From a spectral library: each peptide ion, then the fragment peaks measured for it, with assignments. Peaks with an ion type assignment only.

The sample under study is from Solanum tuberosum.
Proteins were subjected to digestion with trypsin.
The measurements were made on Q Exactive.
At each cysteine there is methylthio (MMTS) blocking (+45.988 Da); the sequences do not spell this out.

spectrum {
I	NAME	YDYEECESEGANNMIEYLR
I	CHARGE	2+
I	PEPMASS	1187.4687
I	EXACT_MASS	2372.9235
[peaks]
  102.056 0.067 imm. E
  136.077 1.000 imm. Y
  157.107 0.051 y1-H2O
  175.119 0.306 y1
  259.093 0.127 internal EE
  261.088 0.056 b2-H2O
  265.120 0.105 internal YE-CO
  288.202 0.123 y2
  293.114 0.253 internal YE
  422.156 0.140 internal YEE
  442.160 0.128 b3
  451.267 0.214 y3
  537.185 0.065 internal DYEE
  580.309 0.279 y4
  693.394 0.124 y5
  824.434 0.072 y6
  938.477 0.085 y7
  1052.521 0.137 y8
  1123.560 0.070 y9
  1180.578 0.299 y10
  1309.623 0.094 y11
  1396.652 0.154 y12
  1525.700 0.051 y13
  1674.700 0.063 y14
}
Assignment confidence: 0.99

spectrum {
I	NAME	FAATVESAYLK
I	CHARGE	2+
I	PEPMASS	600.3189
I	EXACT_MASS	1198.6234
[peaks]
  102.056 0.040 imm. E
  120.082 1.000 imm. F
  129.101 0.161 y1-H2O
  136.077 0.112 imm. Y
  147.112 0.130 y1
  191.119 0.490 a2
  219.114 0.479 b2
  244.128 0.074 internal AAT
  260.196 0.074 y2
  290.150 0.075 b3
  373.186 0.041 b4-H2O
  494.296 0.044 y4
  581.330 0.111 y5
  692.361 0.029 y6-H2O
  710.371 0.164 y6
  809.441 0.115 y7
  910.488 0.112 y8
  963.511 0.027 y9-H2O
  981.524 0.160 y9
  1052.562 0.046 y10
}
Assignment confidence: 0.99

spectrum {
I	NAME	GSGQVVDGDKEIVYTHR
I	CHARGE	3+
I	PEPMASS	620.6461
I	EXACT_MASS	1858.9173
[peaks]
  110.073 0.213 imm. H
  117.067 0.296 a2
  136.076 0.315 imm. Y
  145.062 0.524 b2
  175.118 0.781 y1
  184.074 0.258 b3-H2O
  243.133 0.258 internal EI
  330.140 0.177 b4
  412.182 0.137 b5-NH3
  413.227 0.379 y3
  429.204 0.133 b5
  576.289 1.000 y4
  609.317 0.288 y10 2+
  666.830 0.393 y11 2+
  675.357 0.934 y5
  765.899 0.389 y13 2+
  788.440 0.672 y6
  858.439 0.143 y15 2+
  917.485 0.555 y7
  1045.583 0.141 y8
}
Assignment confidence: 0.99